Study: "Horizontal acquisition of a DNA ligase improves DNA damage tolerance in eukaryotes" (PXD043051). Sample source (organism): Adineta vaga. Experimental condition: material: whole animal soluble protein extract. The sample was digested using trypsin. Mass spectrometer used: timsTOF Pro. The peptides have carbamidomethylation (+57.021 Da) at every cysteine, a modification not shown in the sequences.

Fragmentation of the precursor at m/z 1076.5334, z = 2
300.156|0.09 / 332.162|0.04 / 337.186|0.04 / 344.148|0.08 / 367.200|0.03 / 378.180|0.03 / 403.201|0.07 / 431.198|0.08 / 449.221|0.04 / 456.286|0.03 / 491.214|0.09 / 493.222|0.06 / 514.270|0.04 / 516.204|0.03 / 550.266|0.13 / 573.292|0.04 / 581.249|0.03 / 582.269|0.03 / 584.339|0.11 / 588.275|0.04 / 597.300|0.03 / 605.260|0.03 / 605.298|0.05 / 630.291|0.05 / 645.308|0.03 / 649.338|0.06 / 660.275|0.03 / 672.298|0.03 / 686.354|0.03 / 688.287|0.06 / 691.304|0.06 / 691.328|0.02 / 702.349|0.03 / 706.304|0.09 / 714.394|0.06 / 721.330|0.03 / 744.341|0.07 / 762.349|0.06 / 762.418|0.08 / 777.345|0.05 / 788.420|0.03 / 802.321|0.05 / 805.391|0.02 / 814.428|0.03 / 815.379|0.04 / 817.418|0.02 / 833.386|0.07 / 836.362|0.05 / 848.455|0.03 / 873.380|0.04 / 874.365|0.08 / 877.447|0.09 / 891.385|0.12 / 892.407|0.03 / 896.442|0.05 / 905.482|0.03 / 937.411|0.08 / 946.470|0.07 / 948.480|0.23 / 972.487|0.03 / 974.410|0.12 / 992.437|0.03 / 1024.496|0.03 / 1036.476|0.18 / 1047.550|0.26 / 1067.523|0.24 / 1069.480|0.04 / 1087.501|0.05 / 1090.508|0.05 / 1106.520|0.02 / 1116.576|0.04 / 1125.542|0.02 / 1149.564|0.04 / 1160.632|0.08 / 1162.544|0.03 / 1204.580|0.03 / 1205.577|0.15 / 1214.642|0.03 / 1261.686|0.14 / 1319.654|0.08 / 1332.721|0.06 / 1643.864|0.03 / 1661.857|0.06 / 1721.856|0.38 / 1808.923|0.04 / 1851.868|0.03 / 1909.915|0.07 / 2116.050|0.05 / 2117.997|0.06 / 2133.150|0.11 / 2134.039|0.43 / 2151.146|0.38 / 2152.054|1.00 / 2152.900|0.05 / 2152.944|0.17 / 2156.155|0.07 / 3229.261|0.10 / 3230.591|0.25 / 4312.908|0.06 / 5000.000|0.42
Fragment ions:
378.180,y3
449.221,y4
550.266,y5
649.338,y6
762.418,y7
877.447,y8
948.480,y9
1047.550,y10
1160.632,y11
1261.686,y12
1332.721,y13
1661.857,y16
1808.923,y17
344.148,b3
491.214,b4
605.260,b5
706.304,b6
891.385,b8
992.437,b9
1204.580,b11
1643.864,y16-H2O
896.442,y17-NH3^2
688.287,b6-H2O
873.380,b8-H2O
874.365,b8-NH3
974.410,b9-H2O
1087.501,b10-H2O
1067.523,prec-H2O^2
2152.054,prec
300.156,internal ADL
Peptide: DDLFNTNATIVADLVTACAK
How sure: 0.99
Lower-ranked matches: n/a
Modified residues: only the fixed ones
Calculated mass: 2151.0518 Da
Backbone bonds with an ion: 15 of 19
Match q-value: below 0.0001
Measured neutral mass: 2151.052 Da